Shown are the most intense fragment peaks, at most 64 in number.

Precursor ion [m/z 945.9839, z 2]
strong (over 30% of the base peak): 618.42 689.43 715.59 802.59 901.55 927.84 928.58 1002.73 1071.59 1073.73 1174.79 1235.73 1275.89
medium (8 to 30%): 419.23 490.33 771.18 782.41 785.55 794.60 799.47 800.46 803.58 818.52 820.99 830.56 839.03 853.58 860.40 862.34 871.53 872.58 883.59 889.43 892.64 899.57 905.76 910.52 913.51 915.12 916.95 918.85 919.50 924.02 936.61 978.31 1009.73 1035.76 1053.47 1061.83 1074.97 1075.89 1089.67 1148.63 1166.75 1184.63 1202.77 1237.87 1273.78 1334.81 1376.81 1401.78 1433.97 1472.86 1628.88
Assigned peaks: {"y3": 419.23, "y4": 490.33, "y5": 618.42, "y6": 689.43, "y7-NH3": 785.55, "b9-H2O": 800.46, "y7": 802.59, "y7 13C": 803.58, "b9": 818.52, "y17++": 839.03, "b10-H2O": 871.53, "b10-H2O 13C": 872.58, "y8-H2O": 883.59, "b10": 889.43, "y8": 901.55, "y9": 1002.73, "b12-H2O": 1071.59, "y10": 1073.73, "b12": 1089.67, "y11": 1174.79, "b13-H2O": 1184.63, "b13": 1202.77, "b14": 1273.78, "y12": 1275.89, "y13": 1376.81, "b15": 1401.78, "y14": 1433.97, "b16": 1472.86}
Proposed peptide: DVAGDGTTTATVLAQAMIR
How sure: 99%
Modified residues: none; Elemental formula: C78H135N23O29S; Calculated mass: 1889.9517 Da; Bonds covered: 13 of 18; From protein: Chaperonin GroEL (groEL, P28598)

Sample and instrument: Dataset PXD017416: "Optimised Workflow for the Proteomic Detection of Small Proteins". Species of origin: Bacillus subtilis subsp. subtilis str. 168. Sample details: strain: 168 trp+; material: cells; extract: trypsin digest; method: LTQ Orbitrap Elite, CID. enzyme=trypsin. MS/MS fragmentation: CID. Fragments were measured at unit resolution, so match them within 0.5 m/z.